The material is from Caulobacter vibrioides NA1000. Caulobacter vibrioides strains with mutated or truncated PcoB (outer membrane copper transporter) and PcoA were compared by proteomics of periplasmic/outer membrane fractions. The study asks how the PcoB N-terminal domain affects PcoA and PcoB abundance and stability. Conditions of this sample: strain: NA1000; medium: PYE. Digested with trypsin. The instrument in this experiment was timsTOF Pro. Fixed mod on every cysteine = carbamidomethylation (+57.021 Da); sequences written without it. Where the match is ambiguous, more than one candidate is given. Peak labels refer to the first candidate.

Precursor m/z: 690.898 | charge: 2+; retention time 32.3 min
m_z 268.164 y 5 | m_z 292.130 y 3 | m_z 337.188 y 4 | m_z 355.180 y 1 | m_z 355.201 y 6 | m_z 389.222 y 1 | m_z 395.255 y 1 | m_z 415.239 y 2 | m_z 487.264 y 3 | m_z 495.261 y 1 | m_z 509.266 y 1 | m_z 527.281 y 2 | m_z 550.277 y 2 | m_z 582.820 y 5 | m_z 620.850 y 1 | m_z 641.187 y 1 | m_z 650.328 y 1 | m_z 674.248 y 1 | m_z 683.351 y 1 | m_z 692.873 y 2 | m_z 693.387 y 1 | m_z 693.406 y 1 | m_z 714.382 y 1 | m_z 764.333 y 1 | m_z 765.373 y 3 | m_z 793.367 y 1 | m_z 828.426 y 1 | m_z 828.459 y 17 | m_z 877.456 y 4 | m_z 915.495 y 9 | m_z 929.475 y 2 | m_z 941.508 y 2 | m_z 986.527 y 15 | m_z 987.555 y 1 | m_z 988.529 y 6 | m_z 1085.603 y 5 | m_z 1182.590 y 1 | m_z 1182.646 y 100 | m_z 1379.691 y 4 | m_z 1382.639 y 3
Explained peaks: 389.22 -> y3 | 828.46 -> y7 | 915.50 -> y8 | 986.53 -> y9 | 1085.60 -> y10 | 1182.65 -> y11 | 714.38 -> y6-NH3 | 582.82 -> y11-H2O++ | 268.16 -> PVA internal | 355.20 -> PVAS internal
Putative peptide: VVPVASPQLTVDR
Probability: 99%
Modifications: none | Monoisotopic mass: 1379.7773 Da | Explained intensity: 73% | Cleavages seen: 6 of 12 | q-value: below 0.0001 | Protein: Vacuolar membrane protease (CCNA_03445, A0A0H3CEY6) | Taxon: Caulobacter vibrioides | Order not shown by the fragments: P7-T10, V11-R13